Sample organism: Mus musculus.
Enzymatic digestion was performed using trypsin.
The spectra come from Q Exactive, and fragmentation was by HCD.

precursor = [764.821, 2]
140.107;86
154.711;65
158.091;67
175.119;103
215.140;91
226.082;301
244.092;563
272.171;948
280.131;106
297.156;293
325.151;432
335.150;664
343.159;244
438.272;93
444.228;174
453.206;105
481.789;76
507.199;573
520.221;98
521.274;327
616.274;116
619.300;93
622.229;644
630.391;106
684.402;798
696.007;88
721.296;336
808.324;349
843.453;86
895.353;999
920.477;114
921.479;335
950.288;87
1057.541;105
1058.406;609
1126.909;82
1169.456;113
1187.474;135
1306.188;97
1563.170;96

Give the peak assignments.
175.119: y1+
335.150: y2+
507.199: y4+
622.229: y5+
721.296: y6+
808.324: y7+
895.353: y8+
1058.406: y9+
244.092: b2+
343.159: b3+
158.091: y1-NH3+
1169.456: y10-NH3+
226.082: b2-H2O+
325.151: b3-H2O+
453.206: b4-H2O+
616.274: b5-H2O+

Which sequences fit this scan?
ENVQYSSVN[Deamidated]GDC[Carbamidomethyl]R (99%)

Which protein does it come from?
Tumor-associated glycoprotein E4 (Pvr, Q60977), residues 394 to 406.

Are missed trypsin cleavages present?
Zero missed sites.

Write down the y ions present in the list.
y1, y2, y4, y5, y6, y7, y8 and y9.